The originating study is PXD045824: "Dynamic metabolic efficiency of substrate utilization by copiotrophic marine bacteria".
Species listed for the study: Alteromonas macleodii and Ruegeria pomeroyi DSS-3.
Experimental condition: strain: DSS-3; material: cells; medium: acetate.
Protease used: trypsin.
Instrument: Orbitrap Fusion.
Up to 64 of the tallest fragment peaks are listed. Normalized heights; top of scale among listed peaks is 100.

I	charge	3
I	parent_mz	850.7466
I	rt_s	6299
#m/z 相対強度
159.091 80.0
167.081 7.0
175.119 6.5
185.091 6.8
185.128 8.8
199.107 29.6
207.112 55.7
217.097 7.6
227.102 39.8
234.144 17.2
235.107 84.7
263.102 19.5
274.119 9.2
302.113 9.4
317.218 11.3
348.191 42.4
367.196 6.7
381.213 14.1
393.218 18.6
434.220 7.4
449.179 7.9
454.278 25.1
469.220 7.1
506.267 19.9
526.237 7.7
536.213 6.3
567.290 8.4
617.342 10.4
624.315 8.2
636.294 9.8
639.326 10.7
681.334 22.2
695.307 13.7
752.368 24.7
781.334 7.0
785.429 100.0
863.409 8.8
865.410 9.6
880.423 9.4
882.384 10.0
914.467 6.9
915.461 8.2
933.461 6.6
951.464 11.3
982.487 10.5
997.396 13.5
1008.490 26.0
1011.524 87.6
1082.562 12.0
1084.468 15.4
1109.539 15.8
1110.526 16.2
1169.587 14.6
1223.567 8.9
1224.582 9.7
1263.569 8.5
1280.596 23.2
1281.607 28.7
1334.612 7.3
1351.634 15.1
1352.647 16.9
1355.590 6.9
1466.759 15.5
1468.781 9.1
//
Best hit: FDWSASDKFPSLSAPEPAYHGLK (0.99)
Theoretical neutral mass: 2549.2227 Da; Precursor mass error: -1.8 ppm; Bond coverage: 12 of 22; From protein: O-acetylhomoserine aminocarboxypropyltransferase (SPO1431, Q5LTI3)
Ions assigned: y7+ (785.429), y9+ (1011.524), a2+ (235.107), imm W (159.091), int. PE (227.102), int. PE-CO (199.107), y4+ (454.278), y9++ (506.267), b2+ (263.102), y7++ (393.218), y14+ (1466.759), b9+ (1084.468), y11+ (1169.587), y10+ (1082.562), y3+ (317.218), int. PAYHGL (639.326), y5+ (617.342), int. DW (302.113), int. WS (274.119), b3+ (449.179), int. PAYHG (526.237), int. PAYH (469.220), int. PS-H2O (167.081), y8+ (914.467), int. PS (185.091), b4+ (536.213)
Probable co-eluting peptide: SFLAGNTGAQAGGWFSK, 2+, precursor 849.91. Ions: y2+ (234.144), b3+ (348.191), y3+ (381.213), y4+ (567.290), y5+ (624.315), y6+ (681.334), y7+ (752.368), y9+ (951.464), y10+ (1008.490), y11+ (1109.539), y13+ (1280.596), y14+ (1351.634)